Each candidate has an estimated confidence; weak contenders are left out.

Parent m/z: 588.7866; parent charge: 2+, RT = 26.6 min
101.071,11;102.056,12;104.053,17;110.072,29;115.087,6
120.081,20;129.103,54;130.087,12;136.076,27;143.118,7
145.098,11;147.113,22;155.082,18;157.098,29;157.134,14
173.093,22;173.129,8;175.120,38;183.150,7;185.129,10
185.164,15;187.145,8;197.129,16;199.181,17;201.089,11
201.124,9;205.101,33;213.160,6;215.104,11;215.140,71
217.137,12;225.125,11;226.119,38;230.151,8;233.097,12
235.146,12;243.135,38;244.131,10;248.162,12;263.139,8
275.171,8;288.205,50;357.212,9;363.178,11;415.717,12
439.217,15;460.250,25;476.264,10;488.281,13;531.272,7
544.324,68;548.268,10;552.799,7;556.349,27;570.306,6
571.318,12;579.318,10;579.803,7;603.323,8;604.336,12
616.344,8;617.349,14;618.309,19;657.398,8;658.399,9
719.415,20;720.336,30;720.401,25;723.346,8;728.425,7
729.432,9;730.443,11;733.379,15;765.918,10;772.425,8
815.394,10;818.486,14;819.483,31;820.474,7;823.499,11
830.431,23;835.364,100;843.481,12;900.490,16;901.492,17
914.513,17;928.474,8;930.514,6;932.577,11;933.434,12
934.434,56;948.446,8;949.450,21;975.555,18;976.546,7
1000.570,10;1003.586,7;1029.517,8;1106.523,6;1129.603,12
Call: ELVDMEGDLR
Estimated confidence: 99%
Runners-up: none close
Chemical formula: C48H81N13O19S | Monoisotopic mass: 1175.5492 Da | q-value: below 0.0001 | Taxon: Nitratidesulfovibrio vulgaris | Order not shown by the fragments: E1-L2, M5-E6, G7-D8
Labelled peaks:
- 102.06: a1
- 104.05: imm(M)
- 175.12: y1
- 215.14: a2
- 225.13: b2-H2O
- 243.14: b2
- 288.21: y2
- 439.22: b4-H2O
- 460.25: y4
- 720.34: y6
- 835.36: y7
- 934.43: y8
- 1029.52: y9-H2O
Probably co-isolated: ATALVYPALAGK, 2+, precursor 587.85. Ions: y1 147.11, b2 173.09, b3 244.13, y3 275.17, b4 357.21, y6 556.35, y7 719.42, y8 818.49

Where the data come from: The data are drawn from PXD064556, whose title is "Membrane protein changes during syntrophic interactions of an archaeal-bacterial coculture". Species in the dataset: Nitratidesulfovibrio vulgaris str. Hildenborough and Methanococcus maripaludis S2. The study examines how membrane proteins change when the methanogenic archaeon Methanococcus maripaludis grows in syntrophic coculture with the bacterium Desulfovibrio vulgaris. Monocultures of each partner and cocultures were grown anaerobically in CCMA medium to stationary phase, in 5 biological replicates each, and analysed by label-free proteomics. Sample details: material: whole cells; medium: CCMA medium, anaerobic, 37 °C; time: stationary phase. Proteins were proteolysed with trypsin. Instrument: Orbitrap Exploris 480; fragmentation: HCD.